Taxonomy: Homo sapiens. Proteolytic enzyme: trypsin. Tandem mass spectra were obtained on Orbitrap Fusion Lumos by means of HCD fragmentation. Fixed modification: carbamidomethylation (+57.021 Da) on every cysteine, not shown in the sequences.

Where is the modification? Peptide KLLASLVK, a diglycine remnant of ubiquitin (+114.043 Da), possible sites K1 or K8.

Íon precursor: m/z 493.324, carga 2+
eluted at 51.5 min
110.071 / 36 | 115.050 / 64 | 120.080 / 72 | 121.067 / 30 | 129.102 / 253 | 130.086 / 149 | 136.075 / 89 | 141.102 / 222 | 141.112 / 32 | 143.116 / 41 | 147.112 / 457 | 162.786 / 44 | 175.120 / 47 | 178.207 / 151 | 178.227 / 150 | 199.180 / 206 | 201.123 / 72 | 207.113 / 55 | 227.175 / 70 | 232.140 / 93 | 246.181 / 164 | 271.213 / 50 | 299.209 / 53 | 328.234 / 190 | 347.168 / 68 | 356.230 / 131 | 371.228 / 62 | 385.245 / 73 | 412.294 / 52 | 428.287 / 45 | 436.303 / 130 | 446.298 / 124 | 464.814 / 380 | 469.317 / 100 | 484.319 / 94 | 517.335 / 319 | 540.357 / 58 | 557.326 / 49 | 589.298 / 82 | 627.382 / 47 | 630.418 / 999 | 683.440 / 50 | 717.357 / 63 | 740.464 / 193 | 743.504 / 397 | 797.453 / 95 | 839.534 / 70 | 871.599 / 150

The modified site is K1, giving K(gg)LLASLVK. Agreement with y1 at 147.112, y6 at 630.418 and y7 at 743.504 is found for K1 but not for K8.

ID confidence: high, 99%
Assignments: 129.102 -> y1-H2O, 130.086 -> y1-NH3, 147.112 -> y1, 199.180 -> internal LL-CO, 201.123 -> internal SL, 227.175 -> internal LL, 246.181 -> y2, 328.234 -> a2, 356.230 -> b2, 371.228 -> internal ASLV, 385.245 -> internal LLAS, 428.287 -> y4-H2O, 446.298 -> y4, 469.317 -> b3, 484.319 -> parent-H2O++, 517.335 -> y5, 540.357 -> b4, 627.382 -> b5, 630.418 -> y6, 740.464 -> b6, 743.504 -> y7, 839.534 -> b7